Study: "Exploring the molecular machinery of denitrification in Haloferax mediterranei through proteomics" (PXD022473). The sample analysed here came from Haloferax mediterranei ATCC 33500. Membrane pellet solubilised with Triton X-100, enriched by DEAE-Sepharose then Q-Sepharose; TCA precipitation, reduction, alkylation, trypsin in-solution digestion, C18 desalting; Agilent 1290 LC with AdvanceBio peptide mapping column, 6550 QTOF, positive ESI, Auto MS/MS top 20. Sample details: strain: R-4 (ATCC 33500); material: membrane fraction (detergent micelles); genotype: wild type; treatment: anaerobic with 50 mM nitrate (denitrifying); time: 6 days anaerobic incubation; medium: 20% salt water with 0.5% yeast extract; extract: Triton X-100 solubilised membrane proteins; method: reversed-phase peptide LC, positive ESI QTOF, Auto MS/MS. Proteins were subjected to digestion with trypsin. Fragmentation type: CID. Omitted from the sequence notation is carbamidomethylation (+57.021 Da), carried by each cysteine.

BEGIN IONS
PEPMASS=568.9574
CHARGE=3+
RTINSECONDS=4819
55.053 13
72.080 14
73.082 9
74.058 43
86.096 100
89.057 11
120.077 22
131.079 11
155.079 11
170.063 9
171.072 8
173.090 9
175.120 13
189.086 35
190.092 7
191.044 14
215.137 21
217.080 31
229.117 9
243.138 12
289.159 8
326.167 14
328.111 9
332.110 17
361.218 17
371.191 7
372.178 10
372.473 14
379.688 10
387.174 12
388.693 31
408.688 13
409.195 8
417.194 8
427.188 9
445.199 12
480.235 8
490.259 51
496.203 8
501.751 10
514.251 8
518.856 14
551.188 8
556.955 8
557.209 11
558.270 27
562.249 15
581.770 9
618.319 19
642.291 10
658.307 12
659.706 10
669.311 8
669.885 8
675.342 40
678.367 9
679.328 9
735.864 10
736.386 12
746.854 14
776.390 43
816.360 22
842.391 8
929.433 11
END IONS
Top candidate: SEDILEEITGQESVR
Certainty: very likely, 90%
Other candidates: none in contention
Mods: none; Theoretical neutral mass: 1703.8214 Da; Precursor error: +17.0 ppm; Source protein: Large ribosomal subunit protein uL5 (rpl5, P50557); Taxon: Haloferax mediterranei
Peaks accounted for:
Imm-V	72.080
Imm-L/I	86.096
y1	175.120
a2	189.086
a2 isotope	190.092
int. IT	215.137
b2	217.080
int. DI	229.117
b3	332.110
y3	361.218
int. LEE	372.178
y7-H2O^2	379.688
y7^2	388.693
a4	417.194
b4-H2O	427.188
b4	445.199
y4	490.259
b5	558.270
y5	618.319
y6-NH3	658.307
b6-H2O	669.311
y6	675.342
y12-H2O^2	678.367
y13-H2O^2	735.864
y7	776.390
b7	816.360
b8	929.433